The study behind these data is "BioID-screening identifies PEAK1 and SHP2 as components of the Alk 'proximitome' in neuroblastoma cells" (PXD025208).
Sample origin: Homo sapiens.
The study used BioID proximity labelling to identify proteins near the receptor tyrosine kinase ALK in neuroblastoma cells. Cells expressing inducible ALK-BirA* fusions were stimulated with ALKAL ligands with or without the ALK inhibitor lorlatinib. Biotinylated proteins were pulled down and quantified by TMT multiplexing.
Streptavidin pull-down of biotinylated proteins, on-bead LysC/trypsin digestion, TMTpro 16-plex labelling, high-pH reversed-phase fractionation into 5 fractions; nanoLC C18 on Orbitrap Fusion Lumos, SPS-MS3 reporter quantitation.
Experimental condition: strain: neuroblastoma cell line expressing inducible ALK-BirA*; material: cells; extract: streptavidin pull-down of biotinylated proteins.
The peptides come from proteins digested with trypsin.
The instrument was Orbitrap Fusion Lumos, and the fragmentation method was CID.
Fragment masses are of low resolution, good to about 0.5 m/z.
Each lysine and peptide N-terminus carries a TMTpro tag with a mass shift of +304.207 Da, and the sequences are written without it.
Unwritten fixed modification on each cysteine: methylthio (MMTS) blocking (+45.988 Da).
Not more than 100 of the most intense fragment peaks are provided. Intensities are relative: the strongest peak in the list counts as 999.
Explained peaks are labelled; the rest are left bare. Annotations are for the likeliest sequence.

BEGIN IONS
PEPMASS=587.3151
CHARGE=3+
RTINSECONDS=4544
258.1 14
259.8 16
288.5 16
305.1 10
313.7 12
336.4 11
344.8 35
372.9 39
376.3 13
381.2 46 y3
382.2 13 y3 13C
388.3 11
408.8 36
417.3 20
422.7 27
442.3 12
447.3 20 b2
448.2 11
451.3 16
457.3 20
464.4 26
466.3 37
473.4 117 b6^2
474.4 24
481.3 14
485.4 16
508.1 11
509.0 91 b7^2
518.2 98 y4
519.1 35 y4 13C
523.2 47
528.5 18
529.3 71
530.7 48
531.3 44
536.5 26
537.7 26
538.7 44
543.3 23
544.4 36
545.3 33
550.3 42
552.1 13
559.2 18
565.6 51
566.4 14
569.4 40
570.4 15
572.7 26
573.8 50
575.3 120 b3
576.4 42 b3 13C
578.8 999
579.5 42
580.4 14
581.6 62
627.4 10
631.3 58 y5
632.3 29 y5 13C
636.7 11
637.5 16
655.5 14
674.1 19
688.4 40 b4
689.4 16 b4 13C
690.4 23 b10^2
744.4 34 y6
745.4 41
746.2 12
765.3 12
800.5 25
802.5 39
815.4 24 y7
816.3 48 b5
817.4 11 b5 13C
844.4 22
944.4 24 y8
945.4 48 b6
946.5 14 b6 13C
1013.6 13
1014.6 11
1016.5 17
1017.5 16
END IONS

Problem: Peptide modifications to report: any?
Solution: No, there is none to report.

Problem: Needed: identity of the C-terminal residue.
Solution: R (arginine).

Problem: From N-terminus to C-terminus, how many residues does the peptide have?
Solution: 13 amino acid residues.

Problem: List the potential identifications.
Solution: {"AAQLQEALLHCGR": "99%"}

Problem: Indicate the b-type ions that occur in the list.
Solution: b2, b3, b4, b5, b6, b7 and b10.

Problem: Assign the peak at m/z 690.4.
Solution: That's b10^2 at m/z 690.4, in other words the first 10 residues (AAQLQEALLH), charge 2+.